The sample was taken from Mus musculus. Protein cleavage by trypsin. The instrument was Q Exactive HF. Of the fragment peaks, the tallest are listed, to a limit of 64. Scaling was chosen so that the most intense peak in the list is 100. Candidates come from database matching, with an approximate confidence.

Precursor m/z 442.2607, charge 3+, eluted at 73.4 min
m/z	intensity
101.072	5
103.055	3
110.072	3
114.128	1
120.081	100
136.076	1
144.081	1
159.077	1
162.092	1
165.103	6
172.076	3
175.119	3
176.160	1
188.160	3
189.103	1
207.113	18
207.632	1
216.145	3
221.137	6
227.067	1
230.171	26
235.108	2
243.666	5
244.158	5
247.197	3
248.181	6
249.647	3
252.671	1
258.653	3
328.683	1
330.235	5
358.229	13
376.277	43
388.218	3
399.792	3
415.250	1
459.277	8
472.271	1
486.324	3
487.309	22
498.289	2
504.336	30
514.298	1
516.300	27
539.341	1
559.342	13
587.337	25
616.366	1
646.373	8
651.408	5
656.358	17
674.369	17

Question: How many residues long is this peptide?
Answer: 8 residues long.

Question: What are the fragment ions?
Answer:
376.277: y1 +K[TMT6plex]
504.336: y2 +Q
252.671: y2(2+)
651.408: y3 +F
358.229: b1 +[TMT6plex]-Q
459.277: b2 +T
516.300: b3 +G
587.337: b4 +A
674.369: b5 +S
486.324: y2-H2O
487.309: y2-NH3
244.158: y2-NH3(2+)
498.289: b3-H2O
656.358: b5-H2O
330.235: a1
559.342: a4
646.373: a5
159.077: int(TG)
207.113: int(SF-CO)
235.108: int(SF)
101.072: immonium Q
120.081: immonium F
230.171: cleaved tag

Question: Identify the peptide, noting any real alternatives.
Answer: [TMT6plex]-QTGASFQK[TMT6plex]
Conf.: 0.99

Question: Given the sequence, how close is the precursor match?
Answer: That is an error of +3.8 ppm, since the calculated m/z is 442.2590.